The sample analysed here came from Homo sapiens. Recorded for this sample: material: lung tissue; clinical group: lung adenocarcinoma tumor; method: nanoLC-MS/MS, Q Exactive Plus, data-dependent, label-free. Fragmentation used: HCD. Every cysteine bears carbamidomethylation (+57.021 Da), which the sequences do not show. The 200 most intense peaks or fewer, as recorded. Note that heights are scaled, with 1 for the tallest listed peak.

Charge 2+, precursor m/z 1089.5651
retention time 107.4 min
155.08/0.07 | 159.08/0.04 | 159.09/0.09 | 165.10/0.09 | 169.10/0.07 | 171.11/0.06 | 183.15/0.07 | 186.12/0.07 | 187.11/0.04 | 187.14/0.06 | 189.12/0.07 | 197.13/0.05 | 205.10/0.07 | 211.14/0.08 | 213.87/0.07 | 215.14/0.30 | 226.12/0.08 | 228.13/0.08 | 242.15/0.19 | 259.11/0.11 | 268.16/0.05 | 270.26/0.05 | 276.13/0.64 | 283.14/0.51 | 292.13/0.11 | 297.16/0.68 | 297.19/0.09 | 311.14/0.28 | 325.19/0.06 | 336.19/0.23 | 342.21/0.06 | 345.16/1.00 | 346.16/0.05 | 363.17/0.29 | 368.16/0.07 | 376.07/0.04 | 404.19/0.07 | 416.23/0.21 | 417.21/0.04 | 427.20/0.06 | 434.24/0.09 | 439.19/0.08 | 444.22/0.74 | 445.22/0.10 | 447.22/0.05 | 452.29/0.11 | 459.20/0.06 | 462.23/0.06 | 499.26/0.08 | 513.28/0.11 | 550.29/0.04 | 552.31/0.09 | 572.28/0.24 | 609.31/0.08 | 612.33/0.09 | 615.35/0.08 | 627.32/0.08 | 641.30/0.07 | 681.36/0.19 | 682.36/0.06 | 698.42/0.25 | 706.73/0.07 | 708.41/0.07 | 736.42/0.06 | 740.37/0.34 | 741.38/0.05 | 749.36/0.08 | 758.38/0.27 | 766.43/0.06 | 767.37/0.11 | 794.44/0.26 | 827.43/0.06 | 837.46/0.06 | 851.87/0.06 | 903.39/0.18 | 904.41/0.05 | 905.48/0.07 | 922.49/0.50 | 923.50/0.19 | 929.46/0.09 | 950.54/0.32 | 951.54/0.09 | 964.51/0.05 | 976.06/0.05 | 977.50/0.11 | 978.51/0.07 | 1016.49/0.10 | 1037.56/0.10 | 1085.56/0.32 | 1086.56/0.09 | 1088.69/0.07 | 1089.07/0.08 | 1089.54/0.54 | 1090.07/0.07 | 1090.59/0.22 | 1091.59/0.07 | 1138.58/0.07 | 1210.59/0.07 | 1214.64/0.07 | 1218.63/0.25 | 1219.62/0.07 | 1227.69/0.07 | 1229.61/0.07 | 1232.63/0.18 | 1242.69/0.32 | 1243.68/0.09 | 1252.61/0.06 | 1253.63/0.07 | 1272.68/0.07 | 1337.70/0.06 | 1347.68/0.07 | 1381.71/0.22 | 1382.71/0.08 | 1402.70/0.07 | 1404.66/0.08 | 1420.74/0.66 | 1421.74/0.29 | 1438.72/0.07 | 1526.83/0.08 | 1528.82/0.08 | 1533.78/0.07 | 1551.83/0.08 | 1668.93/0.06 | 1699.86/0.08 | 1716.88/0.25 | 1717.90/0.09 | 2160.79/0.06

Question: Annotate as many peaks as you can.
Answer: 189.12 = y2 +GI, 336.19 = y3 +F, 499.26 = y4 +Y, 627.32 = y5 +Q, 950.54 = y8 +PLL, 1037.56 = y9 +S, 1420.74 = y13, 1716.88 = y16 +PAQ, 276.13 = b2 +FQ, 363.17 = b3 +S, 462.23 = b4 +V, 758.38 = b7 +PAQ, 1438.72 = b14, 1551.83 = b15 +L, 171.11 = y2-H2O, 1699.86 = y16-NH3, 259.11 = b2-NH3, 345.16 = b3-H2O, 444.22 = b4-H2O, 740.37 = b7-H2O, 1210.59 = b12-H2O, 1533.78 = b15-H2O, 434.24 = a4, 297.16 = int. PAQ, 368.16 = int. YFG, 439.19 = int. QYF, 452.29 = int. PLLQ, 615.35 = int. PLLQY, 346.16 = b3-H2O 13C, 445.22 = b4-H2O 13C, 741.38 = b7-H2O 13C, 951.54 = y8 13C, 1421.74 = y13 13C, 1717.90 = y16 13C

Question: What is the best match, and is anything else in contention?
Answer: FQSVPAQPGQTSPLLQYFGI
Probability correct: 99%

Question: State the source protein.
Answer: Clathrin heavy chain 1 (CLTC, Q00610), residues 401 to 420.